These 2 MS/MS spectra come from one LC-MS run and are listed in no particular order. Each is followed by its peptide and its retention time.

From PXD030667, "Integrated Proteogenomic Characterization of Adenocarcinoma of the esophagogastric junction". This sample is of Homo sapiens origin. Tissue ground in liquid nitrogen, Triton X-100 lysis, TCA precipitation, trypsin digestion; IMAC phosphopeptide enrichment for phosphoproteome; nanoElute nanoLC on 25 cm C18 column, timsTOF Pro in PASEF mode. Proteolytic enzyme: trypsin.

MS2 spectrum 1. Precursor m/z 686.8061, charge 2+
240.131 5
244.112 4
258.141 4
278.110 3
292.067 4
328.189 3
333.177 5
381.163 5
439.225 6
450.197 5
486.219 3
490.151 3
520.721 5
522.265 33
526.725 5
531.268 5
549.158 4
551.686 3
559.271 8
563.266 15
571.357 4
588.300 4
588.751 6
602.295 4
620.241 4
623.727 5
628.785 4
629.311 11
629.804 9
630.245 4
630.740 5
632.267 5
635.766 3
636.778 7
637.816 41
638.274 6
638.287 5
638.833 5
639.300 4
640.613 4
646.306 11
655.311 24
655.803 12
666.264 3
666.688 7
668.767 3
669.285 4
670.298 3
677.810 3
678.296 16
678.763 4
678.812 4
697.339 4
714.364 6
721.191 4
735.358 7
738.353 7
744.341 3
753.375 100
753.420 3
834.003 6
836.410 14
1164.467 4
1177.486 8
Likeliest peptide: PVNQT[+79.9663]PPPEGEK (prob. 0.99)
Fragment annotation:
240.131 5 ?
244.112 4 ?
258.141 4 y2-H2O
278.110 3 ?
292.067 4 ?
328.189 3 ?
333.177 5 y3
381.163 5 ?
439.225 6 b4
450.197 5 ?
486.219 3 ?
490.151 3 ?
520.721 5 ?
522.265 33 b5-H3PO4
526.725 5 ?
531.268 5 ?
549.158 4 ?
551.686 3 ?
559.271 8 y5
563.266 15 ?
571.357 4 ?
588.300 4 ?
588.751 6 y10++
602.295 4 ?
620.241 4 b5
623.727 5 ?
628.785 4 ?
629.311 11 ?
629.804 9 ?
630.245 4 ?
630.740 5 ?
632.267 5 ?
635.766 3 ?
636.778 7 ?
637.816 41 p-H3PO4++
638.274 6 ?
638.287 5 y11++
638.833 5 ?
639.300 4 y6-NH3
640.613 4 ?
646.306 11 ?
655.311 24 ?
655.803 12 ?
666.264 3 ?
666.688 7 ?
668.767 3 ?
669.285 4 ?
670.298 3 ?
677.810 3 p-H2O++
678.296 16 p-NH3++
678.763 4 ?
678.812 4 ?
697.339 4 ?
714.364 6 ?
721.191 4 ?
735.358 7 y7-H2O
738.353 7 ?
744.341 3 ?
753.375 100 y7
753.420 3 ?
834.003 6 ?
836.410 14 y8-H3PO4
1164.467 4 ?
1177.486 8 ?
RT: 14.6 min

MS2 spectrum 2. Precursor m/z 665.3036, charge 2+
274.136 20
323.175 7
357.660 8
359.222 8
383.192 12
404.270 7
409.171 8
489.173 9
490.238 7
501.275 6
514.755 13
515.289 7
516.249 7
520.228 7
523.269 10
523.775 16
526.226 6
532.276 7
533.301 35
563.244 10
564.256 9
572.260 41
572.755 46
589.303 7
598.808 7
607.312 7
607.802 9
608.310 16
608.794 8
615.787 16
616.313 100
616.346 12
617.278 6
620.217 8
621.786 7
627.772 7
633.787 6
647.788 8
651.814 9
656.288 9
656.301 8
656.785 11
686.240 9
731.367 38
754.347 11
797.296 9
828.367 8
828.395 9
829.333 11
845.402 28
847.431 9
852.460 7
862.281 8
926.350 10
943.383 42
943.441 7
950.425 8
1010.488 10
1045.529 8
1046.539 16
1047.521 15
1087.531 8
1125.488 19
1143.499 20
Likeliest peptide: SVSLNDT[+79.9663]ETRK (prob. 0.85); alternatively SVSLNDTET[+79.9663]RK (prob. 0.15)
These differ only in where the modification sits.
Fragment annotation, taking the likeliest candidate:
274.136 20 b3
323.175 7 ?
357.660 8 y5++
359.222 8 ?
383.192 12 ?
404.270 7 y3
409.171 8 ?
489.173 9 ?
490.238 7 ?
501.275 6 b5
514.755 13 ?
515.289 7 y4-H2O
516.249 7 ?
520.228 7 y8-NH3++
523.269 10 y9-H3PO4++
523.775 16 ?
526.226 6 ?
532.276 7 ?
533.301 35 y4
563.244 10 y9-H2O++
564.256 9 ?
572.260 41 y9++
572.755 46 ?
589.303 7 ?
598.808 7 ?
607.312 7 ?
607.802 9 ?
608.310 16 ?
608.794 8 ?
615.787 16 ?
616.313 100 p-H3PO4++
616.346 12 y5-H3PO4
617.278 6 ?
620.217 8 ?
621.786 7 y10++
627.772 7 ?
633.787 6 ?
647.788 8 ?
651.814 9 ?
656.288 9 ?
656.301 8 p-H2O++
656.785 11 p-NH3++
686.240 9 ?
731.367 38 y6-H3PO4
754.347 11 ?
797.296 9 b7
828.367 8 b8-H3PO4
828.395 9 ?
829.333 11 y6
845.402 28 y7-H3PO4
847.431 9 ?
852.460 7 ?
862.281 8 ?
926.350 10 b8
943.383 42 y7
943.441 7 ?
950.425 8 ?
1010.488 10 ?
1045.529 8 y9-H3PO4
1046.539 16 ?
1047.521 15 ?
1087.531 8 ?
1125.488 19 y9-H2O
1143.499 20 y9
RT: 16.5 min